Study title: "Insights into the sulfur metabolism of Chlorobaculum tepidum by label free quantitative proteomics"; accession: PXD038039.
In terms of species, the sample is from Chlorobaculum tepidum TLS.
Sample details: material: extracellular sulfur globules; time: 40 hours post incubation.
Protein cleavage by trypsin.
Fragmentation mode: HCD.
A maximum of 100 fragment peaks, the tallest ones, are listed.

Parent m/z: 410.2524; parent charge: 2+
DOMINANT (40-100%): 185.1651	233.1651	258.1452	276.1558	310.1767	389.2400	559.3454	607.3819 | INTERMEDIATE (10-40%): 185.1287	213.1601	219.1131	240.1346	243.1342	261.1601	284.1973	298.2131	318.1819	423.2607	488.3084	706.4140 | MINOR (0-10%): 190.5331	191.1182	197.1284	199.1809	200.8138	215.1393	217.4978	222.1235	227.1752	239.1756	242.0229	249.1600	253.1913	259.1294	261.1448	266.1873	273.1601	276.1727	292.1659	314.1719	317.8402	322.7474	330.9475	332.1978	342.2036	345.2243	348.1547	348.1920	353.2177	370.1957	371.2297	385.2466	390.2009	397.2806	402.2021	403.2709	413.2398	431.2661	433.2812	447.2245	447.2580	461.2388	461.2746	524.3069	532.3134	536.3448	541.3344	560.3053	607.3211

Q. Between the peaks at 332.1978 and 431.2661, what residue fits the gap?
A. gap=99.0683; residue=valine (V); residue mass=99.0684

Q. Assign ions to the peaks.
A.
- y2, 276.1558
- y3, 389.2400
- y4, 488.3084
- y5, 559.3454
- y6, 706.4140
- b2, 261.1601
- b3, 332.1978
- b4, 431.2661
- y2-H2O, 258.1452
- y2-NH3, 259.1294
- y3-H2O, 371.2297
- y5-H2O, 541.3344
- a2, 233.1651
- a4, 403.2709
- int. VL-CO, 185.1651
- int. FA-CO, 191.1182
- int. VL, 213.1601
- int. LE-CO, 215.1393
- int. FA, 219.1131
- int. LE, 243.1342
- int. AVL, 284.1973
- int. FAV, 318.1819
- int. VLE, 342.2036
- int. AVLE, 413.2398

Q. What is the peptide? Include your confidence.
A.
1. LFAVLEK [99%]